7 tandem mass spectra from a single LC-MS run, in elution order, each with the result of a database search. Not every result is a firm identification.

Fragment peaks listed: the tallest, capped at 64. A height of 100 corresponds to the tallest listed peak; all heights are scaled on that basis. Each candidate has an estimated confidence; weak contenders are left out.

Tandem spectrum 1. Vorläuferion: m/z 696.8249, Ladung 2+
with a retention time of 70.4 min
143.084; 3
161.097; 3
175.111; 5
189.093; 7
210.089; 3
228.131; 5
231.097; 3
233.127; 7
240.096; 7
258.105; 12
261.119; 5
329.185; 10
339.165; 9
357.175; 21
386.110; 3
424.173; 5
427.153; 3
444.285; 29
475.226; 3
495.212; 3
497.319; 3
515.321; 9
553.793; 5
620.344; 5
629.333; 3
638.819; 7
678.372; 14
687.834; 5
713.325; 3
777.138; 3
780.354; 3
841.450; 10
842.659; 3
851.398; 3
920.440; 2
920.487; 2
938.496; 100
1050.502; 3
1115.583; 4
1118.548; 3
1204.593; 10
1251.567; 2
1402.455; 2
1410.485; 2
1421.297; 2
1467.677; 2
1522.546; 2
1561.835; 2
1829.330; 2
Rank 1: STS[+79.9663]VPYYAPSIK
Match probability: 90%
Ion assignments:
143.084; 3 "none"
161.097; 3 "none"
175.111; 5 "none"
189.093; 7 "none"
210.089; 3 "none"
228.131; 5 "none"
231.097; 3 "none"
233.127; 7 "none"
240.096; 7 "none"
258.105; 12 "b3-98"
261.119; 5 "none"
329.185; 10 "none"
339.165; 9 "none"
357.175; 21 "b4-98"
386.110; 3 "none"
424.173; 5 "none"
427.153; 3 "none"
444.285; 29 "y4"
475.226; 3 "none"
495.212; 3 "none"
497.319; 3 "none"
515.321; 9 "y5"
553.793; 5 "y10-98^2"
620.344; 5 "none"
629.333; 3 "none"
638.819; 7 "none"
678.372; 14 "y6"
687.834; 5 "p-18^2"
713.325; 3 "none"
777.138; 3 "none"
780.354; 3 "b7-98"
841.450; 10 "y7"
842.659; 3 "none"
851.398; 3 "b8-98"
920.440; 2 "none"
920.487; 2 "y8-18"
938.496; 100 "y8"
1050.502; 3 "none"
1115.583; 4 "none"
1118.548; 3 "none"
1204.593; 10 "none"
1251.567; 2 "none"
1402.455; 2 "none"
1410.485; 2 "none"
1421.297; 2 "none"
1467.677; 2 "none"
1522.546; 2 "none"
1561.835; 2 "none"
1829.330; 2 "none"

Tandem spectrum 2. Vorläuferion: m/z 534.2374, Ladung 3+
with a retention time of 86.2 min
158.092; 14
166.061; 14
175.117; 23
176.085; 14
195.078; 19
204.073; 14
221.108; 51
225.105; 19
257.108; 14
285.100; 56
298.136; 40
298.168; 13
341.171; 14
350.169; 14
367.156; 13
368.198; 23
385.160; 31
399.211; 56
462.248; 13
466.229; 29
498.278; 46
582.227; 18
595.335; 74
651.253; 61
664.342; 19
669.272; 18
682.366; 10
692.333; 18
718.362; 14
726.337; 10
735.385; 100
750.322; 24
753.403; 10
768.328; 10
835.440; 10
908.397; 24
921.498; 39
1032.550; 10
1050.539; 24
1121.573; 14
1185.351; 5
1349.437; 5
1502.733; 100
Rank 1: M[+15.9949]HPAESVAS[+79.9663]PVSHR
Match probability: 99%
Ion assignments:
158.092; 14 "y1-17"
166.061; 14 "none"
175.117; 23 "y1"
176.085; 14 "none"
195.078; 19 "none"
204.073; 14 "none"
221.108; 51 "none"
225.105; 19 "none"
257.108; 14 "a2"
285.100; 56 "b2"
298.136; 40 "int(PAE)"
298.168; 13 "y5^2"
341.171; 14 "none"
350.169; 14 "none"
367.156; 13 "none"
368.198; 23 "y7-98^2"
385.160; 31 "none"
399.211; 56 "y3"
462.248; 13 "none"
466.229; 29 "none"
498.278; 46 "y4"
582.227; 18 "b5"
595.335; 74 "y5"
651.253; 61 "b6-18"
664.342; 19 "y6-98"
669.272; 18 "b6"
682.366; 10 "none"
692.333; 18 "none"
718.362; 14 "none"
726.337; 10 "none"
735.385; 100 "y7-98"
750.322; 24 "b7-18"
753.403; 10 "none"
768.328; 10 "b7"
835.440; 10 "none"
908.397; 24 "b9-98"
921.498; 39 "y9-98"
1032.550; 10 "none"
1050.539; 24 "y10-98"
1121.573; 14 "y11-98"
1185.351; 5 "none"
1349.437; 5 "none"
1502.733; 100 "none"

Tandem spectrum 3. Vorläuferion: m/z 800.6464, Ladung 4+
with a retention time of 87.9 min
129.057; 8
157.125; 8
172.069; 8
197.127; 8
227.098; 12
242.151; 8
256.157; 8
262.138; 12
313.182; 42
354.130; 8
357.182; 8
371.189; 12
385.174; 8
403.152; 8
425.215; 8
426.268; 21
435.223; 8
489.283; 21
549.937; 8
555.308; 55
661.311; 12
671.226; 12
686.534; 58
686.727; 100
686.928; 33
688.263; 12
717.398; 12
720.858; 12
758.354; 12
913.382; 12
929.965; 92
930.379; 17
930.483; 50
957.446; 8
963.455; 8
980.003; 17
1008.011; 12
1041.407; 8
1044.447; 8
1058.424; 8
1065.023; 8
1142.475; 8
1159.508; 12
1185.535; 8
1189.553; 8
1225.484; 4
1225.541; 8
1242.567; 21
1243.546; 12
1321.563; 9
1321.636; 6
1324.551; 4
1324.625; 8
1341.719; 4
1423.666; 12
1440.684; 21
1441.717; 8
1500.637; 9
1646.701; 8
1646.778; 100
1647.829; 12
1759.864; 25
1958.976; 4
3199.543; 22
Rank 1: ALQLESADENNGVVIPEVHNSHEVENLDK
Match probability: 90%
Ion assignments:
129.057; 8 "none"
157.125; 8 "none"
172.069; 8 "none"
197.127; 8 "none"
227.098; 12 "none"
242.151; 8 "int(LQ)"
256.157; 8 "none"
262.138; 12 "y2"
313.182; 42 "b3"
354.130; 8 "none"
357.182; 8 "none"
371.189; 12 "int(QLE)"
385.174; 8 "none"
403.152; 8 "none"
425.215; 8 "none"
426.268; 21 "b4"
435.223; 8 "none"
489.283; 21 "none"
549.937; 8 "none"
555.308; 55 "b5"
661.311; 12 "y11^2"
671.226; 12 "none"
686.534; 58 "none"
686.727; 100 "none"
686.928; 33 "none"
688.263; 12 "none"
717.398; 12 "none"
720.858; 12 "none"
758.354; 12 "none"
913.382; 12 "none"
929.965; 92 "y16^2"
930.379; 17 "none"
930.483; 50 "none"
957.446; 8 "b9"
963.455; 8 "none"
980.003; 17 "none"
1008.011; 12 "y18^2"
1041.407; 8 "none"
1044.447; 8 "none"
1058.424; 8 "none"
1065.023; 8 "y19^2"
1142.475; 8 "none"
1159.508; 12 "none"
1185.535; 8 "b11"
1189.553; 8 "none"
1225.484; 4 "none"
1225.541; 8 "b12-17"
1242.567; 21 "b12"
1243.546; 12 "none"
1321.563; 9 "none"
1321.636; 6 "y11"
1324.551; 4 "none"
1324.625; 8 "b13-17"
1341.719; 4 "none"
1423.666; 12 "b14-17"
1440.684; 21 "b14"
1441.717; 8 "none"
1500.637; 9 "none"
1646.701; 8 "none"
1646.778; 100 "y14"
1647.829; 12 "none"
1759.864; 25 "y15"
1958.976; 4 "none"
3199.543; 22 "p"

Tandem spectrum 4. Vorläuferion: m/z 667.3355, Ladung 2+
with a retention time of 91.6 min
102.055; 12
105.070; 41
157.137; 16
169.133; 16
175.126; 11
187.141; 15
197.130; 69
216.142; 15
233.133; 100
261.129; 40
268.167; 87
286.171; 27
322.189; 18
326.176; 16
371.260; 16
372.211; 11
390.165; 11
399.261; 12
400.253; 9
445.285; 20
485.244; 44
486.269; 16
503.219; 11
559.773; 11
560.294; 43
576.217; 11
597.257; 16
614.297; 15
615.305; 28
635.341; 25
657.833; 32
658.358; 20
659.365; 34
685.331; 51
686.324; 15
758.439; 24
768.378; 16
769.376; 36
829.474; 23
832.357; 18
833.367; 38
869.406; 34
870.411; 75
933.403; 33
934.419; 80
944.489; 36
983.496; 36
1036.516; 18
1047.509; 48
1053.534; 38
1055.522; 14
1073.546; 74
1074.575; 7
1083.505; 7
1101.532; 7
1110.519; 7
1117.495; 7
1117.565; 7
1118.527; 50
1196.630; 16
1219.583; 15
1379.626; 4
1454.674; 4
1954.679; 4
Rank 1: M[+15.9949]IEDAVVDALNK
Match probability: 99%
Ion assignments:
102.055; 12 "immonium E"
105.070; 41 "none"
157.137; 16 "none"
169.133; 16 "none"
175.126; 11 "none"
187.141; 15 "none"
197.130; 69 "b2-64"
216.142; 15 "none"
233.133; 100 "a2"
261.129; 40 "b2"
268.167; 87 "none"
286.171; 27 "none"
322.189; 18 "none"
326.176; 16 "none"
371.260; 16 "none"
372.211; 11 "none"
390.165; 11 "b3"
399.261; 12 "none"
400.253; 9 "none"
445.285; 20 "y4"
485.244; 44 "none"
486.269; 16 "none"
503.219; 11 "none"
559.773; 11 "none"
560.294; 43 "y5"
576.217; 11 "none"
597.257; 16 "none"
614.297; 15 "none"
615.305; 28 "none"
635.341; 25 "none"
657.833; 32 "none"
658.358; 20 "none"
659.365; 34 "y6"
685.331; 51 "none"
686.324; 15 "none"
758.439; 24 "y7"
768.378; 16 "none"
769.376; 36 "none"
829.474; 23 "y8"
832.357; 18 "none"
833.367; 38 "none"
869.406; 34 "none"
870.411; 75 "none"
933.403; 33 "none"
934.419; 80 "none"
944.489; 36 "y9"
983.496; 36 "none"
1036.516; 18 "none"
1047.509; 48 "none"
1053.534; 38 "none"
1055.522; 14 "b10-18"
1073.546; 74 "y10"
1074.575; 7 "none"
1083.505; 7 "none"
1101.532; 7 "none"
1110.519; 7 "none"
1117.495; 7 "none"
1117.565; 7 "none"
1118.527; 50 "none"
1196.630; 16 "none"
1219.583; 15 "none"
1379.626; 4 "none"
1454.674; 4 "none"
1954.679; 4 "none"

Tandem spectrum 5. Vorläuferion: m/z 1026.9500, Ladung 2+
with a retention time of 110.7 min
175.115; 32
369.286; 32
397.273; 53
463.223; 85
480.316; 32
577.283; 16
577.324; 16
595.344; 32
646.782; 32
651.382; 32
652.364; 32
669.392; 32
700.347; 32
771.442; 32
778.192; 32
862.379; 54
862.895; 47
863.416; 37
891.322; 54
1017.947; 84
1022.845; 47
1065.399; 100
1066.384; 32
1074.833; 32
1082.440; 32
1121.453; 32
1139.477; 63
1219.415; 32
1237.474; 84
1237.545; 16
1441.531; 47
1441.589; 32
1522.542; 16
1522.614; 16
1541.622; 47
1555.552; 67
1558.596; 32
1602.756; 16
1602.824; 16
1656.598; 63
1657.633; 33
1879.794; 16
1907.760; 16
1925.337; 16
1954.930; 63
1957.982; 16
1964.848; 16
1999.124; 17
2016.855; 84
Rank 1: VLALTNGFGDSSS[+79.9663]FNGSSGR
Match probability: 55%
Alternatives: VLALTNGFGDSS[+79.9663]SFNGSSGR - 15%; VLALTNGFGDS[+79.9663]SSFNGSSGR - 5%; VLALTNGFGDSSSFNGS[+79.9663]SGR - 5%; another sequence or form - 20%
Localization is not certain.
Ion assignments for the leading candidate:
175.115; 32 "y1"
369.286; 32 "a4"
397.273; 53 "b4"
463.223; 85 "y5"
480.316; 32 "b5-18"
577.283; 16 "none"
577.324; 16 "none"
595.344; 32 "b6-17"
646.782; 32 "none"
651.382; 32 "b7-18"
652.364; 32 "b7-17"
669.392; 32 "b7"
700.347; 32 "none"
771.442; 32 "none"
778.192; 32 "none"
862.379; 54 "none"
862.895; 47 "none"
863.416; 37 "none"
891.322; 54 "y8"
1017.947; 84 "p-18^2"
1022.845; 47 "none"
1065.399; 100 "y10"
1066.384; 32 "none"
1074.833; 32 "none"
1082.440; 32 "y11-98"
1121.453; 32 "none"
1139.477; 63 "y12-98"
1219.415; 32 "y12-18"
1237.474; 84 "none"
1237.545; 16 "none"
1441.531; 47 "y14"
1441.589; 32 "none"
1522.542; 16 "none"
1522.614; 16 "none"
1541.622; 47 "none"
1555.552; 67 "y15"
1558.596; 32 "none"
1602.756; 16 "none"
1602.824; 16 "none"
1656.598; 63 "y16"
1657.633; 33 "none"
1879.794; 16 "none"
1907.760; 16 "none"
1925.337; 16 "none"
1954.930; 63 "none"
1957.982; 16 "none"
1964.848; 16 "none"
1999.124; 17 "none"
2016.855; 84 "none"

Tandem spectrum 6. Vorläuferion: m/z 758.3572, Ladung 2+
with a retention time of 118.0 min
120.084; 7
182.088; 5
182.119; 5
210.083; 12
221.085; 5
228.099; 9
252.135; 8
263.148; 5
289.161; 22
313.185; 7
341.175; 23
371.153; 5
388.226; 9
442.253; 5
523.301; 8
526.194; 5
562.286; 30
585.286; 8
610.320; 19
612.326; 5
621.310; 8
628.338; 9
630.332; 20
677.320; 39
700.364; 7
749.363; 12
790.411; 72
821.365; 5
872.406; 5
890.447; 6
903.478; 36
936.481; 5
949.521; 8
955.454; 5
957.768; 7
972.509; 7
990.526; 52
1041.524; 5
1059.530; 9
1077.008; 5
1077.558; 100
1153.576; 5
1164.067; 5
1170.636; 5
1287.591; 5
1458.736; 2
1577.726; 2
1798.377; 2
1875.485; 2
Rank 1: ASS[+79.9663]ISSLLDSSVNR
Match probability: 85%
Alternatives: AS[+79.9663]SISSLLDSSVNR - 10%
Localization is not certain.
Ion assignments for the leading candidate:
120.084; 7 "none"
182.088; 5 "none"
182.119; 5 "none"
210.083; 12 "none"
221.085; 5 "none"
228.099; 9 "b3-98"
252.135; 8 "none"
263.148; 5 "none"
289.161; 22 "y2"
313.185; 7 "none"
341.175; 23 "b4-98"
371.153; 5 "none"
388.226; 9 "y3"
442.253; 5 "none"
523.301; 8 "none"
526.194; 5 "b5"
562.286; 30 "y5"
585.286; 8 "none"
610.320; 19 "none"
612.326; 5 "none"
621.310; 8 "none"
628.338; 9 "b7-98"
630.332; 20 "y12-98^2"
677.320; 39 "y6"
700.364; 7 "none"
749.363; 12 "p-18^2"
790.411; 72 "y7"
821.365; 5 "b8-18"
872.406; 5 "none"
890.447; 6 "none"
903.478; 36 "y8"
936.481; 5 "none"
949.521; 8 "none"
955.454; 5 "none"
957.768; 7 "none"
972.509; 7 "y9-18"
990.526; 52 "y9"
1041.524; 5 "none"
1059.530; 9 "y10-18"
1077.008; 5 "none"
1077.558; 100 "y10"
1153.576; 5 "none"
1164.067; 5 "none"
1170.636; 5 "none"
1287.591; 5 "none"
1458.736; 2 "none"
1577.726; 2 "none"
1798.377; 2 "none"
1875.485; 2 "none"

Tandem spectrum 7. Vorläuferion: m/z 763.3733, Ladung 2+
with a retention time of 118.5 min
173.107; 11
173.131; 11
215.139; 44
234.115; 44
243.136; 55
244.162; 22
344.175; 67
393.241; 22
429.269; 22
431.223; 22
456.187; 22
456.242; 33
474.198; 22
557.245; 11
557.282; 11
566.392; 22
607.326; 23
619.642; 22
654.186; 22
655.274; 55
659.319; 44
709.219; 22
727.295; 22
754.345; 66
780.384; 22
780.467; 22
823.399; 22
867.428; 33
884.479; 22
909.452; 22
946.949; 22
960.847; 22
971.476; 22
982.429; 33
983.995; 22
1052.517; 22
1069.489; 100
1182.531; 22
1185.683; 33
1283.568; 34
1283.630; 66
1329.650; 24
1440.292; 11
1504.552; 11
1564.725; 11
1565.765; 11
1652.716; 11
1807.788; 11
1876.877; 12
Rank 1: LETLSDLVTET[+79.9663]PK
Match probability: 95%
Ion assignments:
173.107; 11 "none"
173.131; 11 "none"
215.139; 44 "a2"
234.115; 44 "none"
243.136; 55 "b2"
244.162; 22 "none"
344.175; 67 "none"
393.241; 22 "none"
429.269; 22 "none"
431.223; 22 "none"
456.187; 22 "none"
456.242; 33 "y4-98"
474.198; 22 "none"
557.245; 11 "none"
557.282; 11 "none"
566.392; 22 "none"
607.326; 23 "none"
619.642; 22 "none"
654.186; 22 "none"
655.274; 55 "y5"
659.319; 44 "none"
709.219; 22 "none"
727.295; 22 "none"
754.345; 66 "y6"
780.384; 22 "none"
780.467; 22 "none"
823.399; 22 "none"
867.428; 33 "y7"
884.479; 22 "y8-98"
909.452; 22 "none"
946.949; 22 "none"
960.847; 22 "none"
971.476; 22 "none"
982.429; 33 "none"
983.995; 22 "none"
1052.517; 22 "none"
1069.489; 100 "y9"
1182.531; 22 "none"
1185.683; 33 "none"
1283.568; 34 "none"
1283.630; 66 "y11"
1329.650; 24 "none"
1440.292; 11 "none"
1504.552; 11 "none"
1564.725; 11 "none"
1565.765; 11 "none"
1652.716; 11 "none"
1807.788; 11 "none"
1876.877; 12 "none"

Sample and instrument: The origin of the sample is Arabidopsis thaliana. Phosphopeptide-enriched protein digests from Arabidopsis plants analysed by LC-MS/MS on a TripleTOF 5600. Proteolytic enzyme: trypsin. These spectra were measured on TripleTOF 5600.